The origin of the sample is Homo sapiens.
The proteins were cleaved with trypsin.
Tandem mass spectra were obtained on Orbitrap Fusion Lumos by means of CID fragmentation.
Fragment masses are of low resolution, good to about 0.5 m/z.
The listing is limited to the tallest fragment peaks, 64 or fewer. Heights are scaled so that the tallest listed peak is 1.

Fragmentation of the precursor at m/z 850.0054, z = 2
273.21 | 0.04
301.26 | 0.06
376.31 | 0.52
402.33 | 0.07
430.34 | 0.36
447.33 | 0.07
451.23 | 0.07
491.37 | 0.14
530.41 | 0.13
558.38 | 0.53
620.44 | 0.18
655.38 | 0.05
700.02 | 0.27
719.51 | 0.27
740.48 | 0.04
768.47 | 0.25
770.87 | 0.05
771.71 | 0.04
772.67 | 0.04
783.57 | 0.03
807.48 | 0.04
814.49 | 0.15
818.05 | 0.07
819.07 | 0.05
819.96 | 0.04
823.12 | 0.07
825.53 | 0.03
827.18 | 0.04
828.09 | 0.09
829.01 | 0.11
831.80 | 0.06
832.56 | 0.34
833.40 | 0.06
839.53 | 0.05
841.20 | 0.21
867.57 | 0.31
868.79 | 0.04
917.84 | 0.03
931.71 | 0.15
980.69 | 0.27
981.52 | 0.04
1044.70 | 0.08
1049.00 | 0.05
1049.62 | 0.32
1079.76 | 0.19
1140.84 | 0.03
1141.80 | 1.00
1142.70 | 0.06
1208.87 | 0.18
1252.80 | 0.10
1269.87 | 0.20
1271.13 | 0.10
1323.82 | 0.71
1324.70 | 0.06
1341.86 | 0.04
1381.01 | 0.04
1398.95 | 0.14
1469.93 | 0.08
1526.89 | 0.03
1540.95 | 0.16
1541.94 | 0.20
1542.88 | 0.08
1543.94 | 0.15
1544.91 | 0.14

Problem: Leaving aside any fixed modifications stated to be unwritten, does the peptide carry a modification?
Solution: Yes, it bears a TMT 6/10/11-plex tag on the N-terminus and a TMT 6/10/11-plex tag on K11.

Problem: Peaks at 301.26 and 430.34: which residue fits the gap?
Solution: The gap amounts to 129.08; the matching residue is glutamate (E) at residue mass 129.04.

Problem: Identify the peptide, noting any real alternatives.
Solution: (+229.16)-AEQPLVIVEDK(+229.16) (prob. 99%)

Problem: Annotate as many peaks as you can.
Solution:
1141.80: y8
1323.82: b10
558.38: b3
376.31: y1
430.34: b2
832.56: y5
867.57: b6
980.69: b7
719.51: y4
700.02: y10^2+
768.47: b5
841.20: prec-H2O^2+
1269.87: y9
1079.76: b8
1208.87: b9
620.44: y3
814.49: y5-H2O
931.71: y6
491.37: y2
1398.95: y10
530.41: a3
1252.80: y9-NH3
1044.70: y7
402.33: a2
301.26: b1
1324.70: b10 isotope
833.40: y5 isotope
1142.70: y8 isotope
839.53: a6
655.38: b4
273.21: a1
981.52: b7 isotope
740.48: a5
1381.01: y10-H2O

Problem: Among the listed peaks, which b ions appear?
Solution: b1, b2, b3, b4, b5, b6, b7, b8, b9 and b10.